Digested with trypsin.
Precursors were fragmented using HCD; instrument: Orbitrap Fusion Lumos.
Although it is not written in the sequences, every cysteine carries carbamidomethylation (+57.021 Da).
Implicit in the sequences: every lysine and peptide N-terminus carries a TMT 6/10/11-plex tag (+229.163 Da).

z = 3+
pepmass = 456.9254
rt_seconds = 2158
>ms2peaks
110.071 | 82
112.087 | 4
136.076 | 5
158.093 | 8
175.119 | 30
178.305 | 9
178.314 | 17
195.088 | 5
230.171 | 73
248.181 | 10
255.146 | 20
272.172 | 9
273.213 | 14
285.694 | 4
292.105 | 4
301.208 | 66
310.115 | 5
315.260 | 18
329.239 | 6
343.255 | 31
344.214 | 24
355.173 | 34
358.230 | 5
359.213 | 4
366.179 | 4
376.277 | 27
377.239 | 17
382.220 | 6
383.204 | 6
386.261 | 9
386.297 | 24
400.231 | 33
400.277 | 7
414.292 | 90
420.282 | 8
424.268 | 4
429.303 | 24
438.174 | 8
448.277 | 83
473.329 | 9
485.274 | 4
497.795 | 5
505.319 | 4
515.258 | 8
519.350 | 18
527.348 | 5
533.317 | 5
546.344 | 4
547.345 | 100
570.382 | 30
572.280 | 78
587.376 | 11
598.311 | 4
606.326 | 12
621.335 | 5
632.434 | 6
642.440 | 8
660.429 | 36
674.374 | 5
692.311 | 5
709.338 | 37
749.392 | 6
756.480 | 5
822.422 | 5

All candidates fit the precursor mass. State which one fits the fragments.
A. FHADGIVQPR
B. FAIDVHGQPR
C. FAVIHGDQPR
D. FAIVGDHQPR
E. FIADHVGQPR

Final answer: C, FAVIHGDQPR. Count the b and y ions that match: 5 for A, 6 for B, 13 for C, 9 for D and 5 for E.

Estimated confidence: 99%
Ions assigned: 175.119: y1 +R | 272.172: y2 +P | 400.231: y3 +Q | 515.258: y4 +D | 572.280: y5 +G | 709.338: y6 +H | 355.173: y6 2+ | 822.422: y7 +I | 377.239: b1 +F | 448.277: b2 +A | 547.345: b3 +V | 660.429: b4 +I | 485.274: b7 2+ +HGD | 158.093: y1-NH3 | 255.146: y2-NH3 | 382.220: y3-H2O | 383.204: y3-NH3 | 692.311: y6-NH3 | 420.282: a2 | 519.350: a3 | 632.434: a4 | 195.088: internal-HG | 310.115: internal-HGD | 438.174: internal-HGDQ | 110.071: H immonium | 112.087: R-NH3 immonium | 230.171: cleaved tag